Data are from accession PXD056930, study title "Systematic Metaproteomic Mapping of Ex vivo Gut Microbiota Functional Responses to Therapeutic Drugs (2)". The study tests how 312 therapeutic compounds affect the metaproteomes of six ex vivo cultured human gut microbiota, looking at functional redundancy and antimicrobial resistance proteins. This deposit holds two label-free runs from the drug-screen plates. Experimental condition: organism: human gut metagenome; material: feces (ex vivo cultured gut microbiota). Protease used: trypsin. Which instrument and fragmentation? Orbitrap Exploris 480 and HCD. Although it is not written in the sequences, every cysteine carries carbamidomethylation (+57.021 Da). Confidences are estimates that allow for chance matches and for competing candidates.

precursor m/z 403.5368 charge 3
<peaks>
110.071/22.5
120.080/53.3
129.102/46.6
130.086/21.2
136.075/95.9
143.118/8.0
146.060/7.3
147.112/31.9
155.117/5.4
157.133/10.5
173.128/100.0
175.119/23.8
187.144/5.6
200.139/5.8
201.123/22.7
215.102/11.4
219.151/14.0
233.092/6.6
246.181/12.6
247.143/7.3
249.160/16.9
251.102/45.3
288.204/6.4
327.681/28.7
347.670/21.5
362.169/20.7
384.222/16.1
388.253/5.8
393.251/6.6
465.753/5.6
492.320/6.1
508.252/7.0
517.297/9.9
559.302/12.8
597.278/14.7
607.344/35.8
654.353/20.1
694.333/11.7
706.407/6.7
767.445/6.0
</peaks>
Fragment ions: 110.071 H immonium | 129.102 y1-H2O | 130.086 y1-NH3 | 136.075 Y immonium | 147.112 y1 | 251.102 a2 | 327.681 y5²⁺ | 384.222 y6²⁺ | 388.253 y3 | 465.753 y7²⁺ | 508.252 int LHEQ | 517.297 y4 | 654.353 y5 | 767.445 y6
Assignment: DYYLHEQLK [firm, 99%]
Mods: none | Molecular formula: C56H81N13O17 | Precursor mass error: +1.0 ppm | Bond coverage: 6 of 8 | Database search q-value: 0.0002 | Neutral mass: 1207.589 Da | Stretches of unproven order: D1-Y2, Q7-L8